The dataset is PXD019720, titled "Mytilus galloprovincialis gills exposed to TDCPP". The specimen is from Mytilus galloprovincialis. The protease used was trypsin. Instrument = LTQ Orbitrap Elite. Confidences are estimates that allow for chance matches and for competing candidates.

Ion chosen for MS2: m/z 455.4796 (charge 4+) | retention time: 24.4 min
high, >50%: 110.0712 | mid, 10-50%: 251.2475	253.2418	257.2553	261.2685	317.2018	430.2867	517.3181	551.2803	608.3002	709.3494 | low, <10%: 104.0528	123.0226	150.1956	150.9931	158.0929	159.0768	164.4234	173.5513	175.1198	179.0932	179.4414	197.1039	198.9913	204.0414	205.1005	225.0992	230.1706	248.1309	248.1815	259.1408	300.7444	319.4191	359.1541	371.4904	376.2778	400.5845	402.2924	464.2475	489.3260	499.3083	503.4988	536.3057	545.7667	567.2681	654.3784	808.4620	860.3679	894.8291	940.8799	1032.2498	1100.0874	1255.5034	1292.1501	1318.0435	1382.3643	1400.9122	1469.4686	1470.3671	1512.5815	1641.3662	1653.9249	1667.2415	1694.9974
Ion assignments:
110.0712 → imm. H
517.3181 → b(3)
608.3002 → y(6)
709.3494 → y(7)
317.2018 → b(1)
430.2867 → b(2)
551.2803 → y(5)
230.1706 → whole tag
464.2475 → y(4)
175.1198 → y(1)
499.3083 → b(3)-H2O
197.1039 → internal SH-CO
259.1408 → y(2)-NH3
402.2924 → a(2)
225.0992 → internal SH
489.3260 → a(3)
104.0528 → imm. M
654.3784 → b(4)
159.0768 → internal TG
158.0929 → y(1)-NH3
What it could be:
1. [+229.1629]-SLSHTMSHTGSSTTR (99%)
Error: -0.0 ppm; Backbone bonds with an ion: 9 of 14; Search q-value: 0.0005; From protein: Uncharacterized protein (MGAL_10B076897, A0A8B6DI09); Taxon: Mytilus galloprovincialis; Neutral mass: 1817.889 Da; Order taken from the database: T5-H8, S12-T14